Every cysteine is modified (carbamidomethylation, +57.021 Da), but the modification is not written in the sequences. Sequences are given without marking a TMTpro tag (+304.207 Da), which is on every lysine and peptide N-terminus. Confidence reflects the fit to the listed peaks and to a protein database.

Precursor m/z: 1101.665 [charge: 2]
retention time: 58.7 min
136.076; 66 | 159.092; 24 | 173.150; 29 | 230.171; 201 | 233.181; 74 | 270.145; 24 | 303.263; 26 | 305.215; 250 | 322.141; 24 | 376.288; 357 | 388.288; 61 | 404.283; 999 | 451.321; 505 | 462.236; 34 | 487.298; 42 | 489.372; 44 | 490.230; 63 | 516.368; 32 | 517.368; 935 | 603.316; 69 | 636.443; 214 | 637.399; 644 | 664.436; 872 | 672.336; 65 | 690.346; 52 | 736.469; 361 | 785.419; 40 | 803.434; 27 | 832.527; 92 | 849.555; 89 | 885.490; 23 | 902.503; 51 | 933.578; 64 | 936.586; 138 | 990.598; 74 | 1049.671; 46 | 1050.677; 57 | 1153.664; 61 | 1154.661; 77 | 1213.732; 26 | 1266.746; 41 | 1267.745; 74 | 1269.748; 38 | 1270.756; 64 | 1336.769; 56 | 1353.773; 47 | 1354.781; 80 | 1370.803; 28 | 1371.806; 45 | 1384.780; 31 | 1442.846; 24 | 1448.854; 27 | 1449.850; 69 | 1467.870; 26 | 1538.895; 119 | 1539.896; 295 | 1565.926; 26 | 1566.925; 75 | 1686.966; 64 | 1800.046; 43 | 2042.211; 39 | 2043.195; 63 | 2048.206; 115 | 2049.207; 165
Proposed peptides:
- VLFPATGYLSIVWK, 99%
PTMs: only the fixed ones | Molecular formula: C96[13C]14H170N18[15N]4O24 | Theoretical neutral mass: 2201.3109 Da | Cleavages seen: 12 of 13 | Protein: Fatty acid synthase (FASN, P49327) | Position in protein: 884-897 | Species: Homo sapiens
Labelled peaks:
451.321  y1 +K
637.399  y2 +W
736.469  y3 +V
849.555  y4 +I
936.586  y5 +S
1049.671  y6 +L
1269.748  y8 +GY
1370.803  y9 +T
1538.895  y11 +PA
404.283  b1 +V
517.368  b2 +L
664.436  b3 +F
832.527  b5 +PA
933.578  b6 +T
990.598  b7 +G
1153.664  b8 +Y
1266.746  b9 +L
1353.773  b10 +S
1565.926  b12 +IV
1448.854  b11-H2O
376.288  a1
489.372  a2
636.443  a3
270.145  int. PAT
322.141  int. TGY
490.230  int. PATGY
603.316  int. PATGYL
136.076  Y immonium
159.092  W immonium
305.215  intact tag
1050.677  y6 isotope
1154.661  b8 isotope
1371.806  y9 isotope

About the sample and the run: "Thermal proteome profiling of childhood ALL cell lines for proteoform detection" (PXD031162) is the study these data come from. The sample derives from Homo sapiens. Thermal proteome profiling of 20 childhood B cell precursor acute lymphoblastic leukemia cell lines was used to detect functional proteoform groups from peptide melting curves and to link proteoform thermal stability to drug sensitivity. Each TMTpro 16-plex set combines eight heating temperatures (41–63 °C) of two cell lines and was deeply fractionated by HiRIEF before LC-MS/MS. Sample details: material: cells; health: childhood B cell precursor acute lymphoblastic leukemia; extract: soluble protein after heat treatment; fraction: 56. The digesting enzyme was trypsin. Note that the data were acquired on Q Exactive HF with HCD fragmentation.